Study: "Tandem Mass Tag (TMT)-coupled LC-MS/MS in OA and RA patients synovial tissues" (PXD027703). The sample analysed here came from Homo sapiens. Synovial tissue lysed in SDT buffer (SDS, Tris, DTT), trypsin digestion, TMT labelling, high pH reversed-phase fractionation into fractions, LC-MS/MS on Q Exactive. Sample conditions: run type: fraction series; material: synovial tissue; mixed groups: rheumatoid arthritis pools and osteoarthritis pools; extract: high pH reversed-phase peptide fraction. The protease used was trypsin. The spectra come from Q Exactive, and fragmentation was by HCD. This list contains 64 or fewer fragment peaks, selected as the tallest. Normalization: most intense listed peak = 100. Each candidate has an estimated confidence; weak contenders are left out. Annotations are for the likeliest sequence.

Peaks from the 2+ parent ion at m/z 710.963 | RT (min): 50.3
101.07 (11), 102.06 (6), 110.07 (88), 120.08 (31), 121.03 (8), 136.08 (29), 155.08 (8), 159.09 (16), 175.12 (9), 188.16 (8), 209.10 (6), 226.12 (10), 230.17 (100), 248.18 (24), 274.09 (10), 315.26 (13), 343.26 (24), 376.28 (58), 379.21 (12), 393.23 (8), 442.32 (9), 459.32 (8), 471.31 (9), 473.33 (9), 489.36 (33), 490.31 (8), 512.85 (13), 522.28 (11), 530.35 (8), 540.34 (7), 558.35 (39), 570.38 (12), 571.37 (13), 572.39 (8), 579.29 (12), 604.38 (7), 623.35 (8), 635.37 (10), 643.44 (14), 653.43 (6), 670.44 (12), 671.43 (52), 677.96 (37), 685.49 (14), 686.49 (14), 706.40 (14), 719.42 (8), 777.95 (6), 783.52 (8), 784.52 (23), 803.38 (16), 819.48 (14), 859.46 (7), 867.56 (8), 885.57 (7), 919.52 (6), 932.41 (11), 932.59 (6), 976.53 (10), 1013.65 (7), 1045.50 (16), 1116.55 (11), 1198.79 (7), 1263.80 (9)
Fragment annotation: 376.28 = y(1), 489.36 = y(2), 393.23 = b(1), 522.28 = b(2), 635.37 = b(3), 706.40 = b(4), 819.48 = b(5), 102.06 = imm E, 136.08 = imm Y, 230.17 = whole tag
Sequences that fit:
* [TMT6plex]-YELALILK[TMT6plex] | 99%
Modifications: a TMT 6/10/11-plex tag on the N-terminus and a TMT 6/10/11-plex tag on K8
Backbone bonds with an ion: 7 of 7
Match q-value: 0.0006
Measured neutral mass: 1419.911 Da
Order not fixed by the main ion series: none
Probably co-isolated: [TMT6plex]-LAGSLLTQALESHAEGFR/3 at m/z 710.39, with 175.12 = y(1), 379.21 = y(3), 471.31 = b(3), 558.35 = b(4), 579.29 = y(5), 671.43 = b(5), 784.52 = b(6), 803.38 = y(7), 885.57 = b(7), 1116.55 = y(10)